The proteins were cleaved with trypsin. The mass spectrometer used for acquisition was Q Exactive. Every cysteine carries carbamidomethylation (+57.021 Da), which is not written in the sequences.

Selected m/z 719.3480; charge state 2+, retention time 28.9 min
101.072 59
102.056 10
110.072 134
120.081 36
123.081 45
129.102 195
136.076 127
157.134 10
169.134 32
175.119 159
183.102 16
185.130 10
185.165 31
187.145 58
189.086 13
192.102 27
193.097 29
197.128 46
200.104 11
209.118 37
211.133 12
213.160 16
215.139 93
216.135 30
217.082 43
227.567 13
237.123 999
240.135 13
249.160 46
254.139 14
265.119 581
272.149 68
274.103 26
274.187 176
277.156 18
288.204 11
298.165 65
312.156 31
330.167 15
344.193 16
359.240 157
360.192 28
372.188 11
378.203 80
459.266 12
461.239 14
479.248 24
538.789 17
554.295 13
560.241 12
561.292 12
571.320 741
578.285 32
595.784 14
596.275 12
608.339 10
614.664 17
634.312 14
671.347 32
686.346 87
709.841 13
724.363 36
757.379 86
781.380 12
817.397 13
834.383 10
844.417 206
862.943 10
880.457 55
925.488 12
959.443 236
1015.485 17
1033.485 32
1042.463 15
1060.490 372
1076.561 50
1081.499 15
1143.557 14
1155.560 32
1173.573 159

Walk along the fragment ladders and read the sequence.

With m/z 719.3480 and charge 2+, the precursor has a neutral mass of 1436.681 Da.

Take water plus a proton (19.018) as the start and read the y series from the C-terminus:
y1 175.119: +156.101 = R
y2 288.204: +113.085 = L/I
y3 359.240: +71.036 = A
y5 571.320: +212.080 = tentatively D + P, order unknown
y6 686.346: +115.026 = D
y7 757.379: +71.033 = A
y8 844.417: +87.038 = S
y9 959.443: +115.026 = D
y10 1060.490: +101.047 = T
y11 1173.573: +113.083 = L/I
Interval from the last y ion to the full peptide (MH+): 264.12 = tentatively T + Y, order unknown

The b-ion series, read from the N-terminus, with a start of 1.007 (one proton):
b2 265.119: +264.112 = tentatively T + Y, order unknown
b3 378.203: +113.084 = L/I
b4 479.248: +101.045 = T

Reading, N- to C-terminus: [264.112 Da]LTDSAD[212.080 Da]ALR (unresolved stretches are given as masses). L stands for leucine or isoleucine, which have the same mass.

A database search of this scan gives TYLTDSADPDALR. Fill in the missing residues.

The gap of 264.112 is TY, calculated 264.111.
The gap of 212.080 is PD, calculated 212.080.
Whole peptide: calculated 1436.678 Da, measured 1436.681.

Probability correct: 0.99
Peak labels: imm. Y 136.076, int(AL-28) 157.134, y(1) 175.119, int(AL) 185.130, int(LT-28) 187.145, int(TD-28) 189.086, int(LT-18) 197.128, int(LT) 215.139, int(TD) 217.082, a(2) 237.123, int(YL-28) 249.160, b(2) 265.119, int(DSA) 274.103, int(YL) 277.156, y(2) 288.204, int(LTD-18) 312.156, int(LTD) 330.167, y(3) 359.240, b(3)-18 360.192, b(3) 378.203, b(4)-18 461.239, b(4) 479.248, y(5)-17 554.295, y(5) 571.320, y(11)-18^2+ 578.285, y(6) 686.346, y(7) 757.379, y(8) 844.417, y(9) 959.443, y(10) 1060.490, y(11)-18 1155.560, y(11) 1173.573